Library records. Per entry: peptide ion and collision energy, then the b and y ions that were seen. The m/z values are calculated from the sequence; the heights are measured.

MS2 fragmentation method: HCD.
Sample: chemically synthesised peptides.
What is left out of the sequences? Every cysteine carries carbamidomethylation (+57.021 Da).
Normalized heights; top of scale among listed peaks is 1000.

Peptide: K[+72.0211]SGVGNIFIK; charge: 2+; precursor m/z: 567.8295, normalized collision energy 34
934.536: 1000 y_9 / 847.504: 944 y_8 / 691.414: 554 y_6 / 407.265: 441 y_3 / 345.177: 367 b_3 /
288.155: 338 b_2 / 147.113: 314 y_1 / 260.197: 223 y_2 / 728.394: 143 b_7 / 790.482: 132 y_7 /
520.349: 111 y_4 / 615.310: 100 b_6 / 444.245: 59 b_4 / 634.392: 51 y_5 / 875.462: 34 b_8 /
501.267: 11 b_5 / 988.546: 6 b_9 / 364.701: 5 b_7++ / 308.158: 3 b_6++ / 438.235: 3 b_8++

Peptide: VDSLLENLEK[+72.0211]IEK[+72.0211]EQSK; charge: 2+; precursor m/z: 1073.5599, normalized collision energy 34
147.113: 1000 y_1 / 820.405: 930 y_6 / 302.135: 882 b_3 / 933.489: 810 y_7 / 215.103: 757 b_2 /
234.145: 564 y_2 / 1133.605: 459 y_8 / 691.362: 436 y_5 / 491.246: 413 y_4 / 362.203: 384 y_3

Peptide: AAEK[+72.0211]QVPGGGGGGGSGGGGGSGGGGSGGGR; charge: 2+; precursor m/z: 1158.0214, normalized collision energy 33
1616.676: 1000 y_24 / 808.841: 297 y_24++ / 472.240: 117 b_4 / 600.299: 107 b_5 / 699.367: 65 b_6 /
272.124: 61 b_3 / 1519.623: 60 y_23 / 1715.744: 58 y_25 / 976.419: 58 y_14 / 1348.558: 49 y_20 /
1405.580: 49 y_21 / 175.119: 37 y_1

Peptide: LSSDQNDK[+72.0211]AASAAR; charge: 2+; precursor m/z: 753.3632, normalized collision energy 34
546.299: 1000 y_6 / 975.485: 979 y_9 / 475.262: 788 y_5 / 746.416: 705 y_7 / 861.442: 652 y_8 /
404.225: 611 y_4 / 1103.544: 337 y_10 / 1305.603: 331 y_12 / 1218.571: 280 y_11 / 317.193: 250 y_3 /
175.119: 234 y_1 / 201.123: 218 b_2 / 1392.635: 179 y_13 / 246.156: 168 y_2 / 403.182: 88 b_4 /
552.276: 43 y_10++ / 760.311: 43 b_7 / 645.284: 42 b_6 / 531.241: 35 b_5 / 288.155: 18 b_3 /
653.305: 15 y_12++ / 373.711: 12 y_7++ / 488.246: 10 y_9++ / 609.789: 10 y_11++ / 696.821: 9 y_13++ /
960.427: 8 b_8 / 431.225: 8 y_8++

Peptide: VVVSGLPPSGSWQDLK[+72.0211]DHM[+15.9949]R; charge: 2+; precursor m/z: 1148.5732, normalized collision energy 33
199.144: 1000 b_2 / 459.213: 653 y_3 / 871.402: 513 y_14++ / 175.119: 415 y_1 / 1741.796: 307 y_14 /
442.266: 242 b_5 / 887.440: 228 y_6 / 298.213: 213 b_3 / 322.154: 141 y_2 / 822.875: 130 y_13++ /
774.349: 130 y_12++ / 774.356: 130 y_5 / 574.240: 112 y_4 / 555.350: 104 b_6

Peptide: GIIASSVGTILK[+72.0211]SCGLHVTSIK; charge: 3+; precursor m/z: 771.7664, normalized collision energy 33
284.197: 1000 b_3 / 171.113: 638 b_2 / 448.277: 509 y_4 / 684.404: 436 y_6 / 147.113: 383 y_1 /
854.509: 339 y_8 / 260.197: 310 y_2 / 355.234: 261 b_4 / 347.229: 258 y_3 / 547.345: 246 y_5 /
843.466: 121 y_15++ / 442.266: 94 b_5 / 797.488: 73 y_7 / 1685.925: 70 y_15 / 650.380: 40 b_13++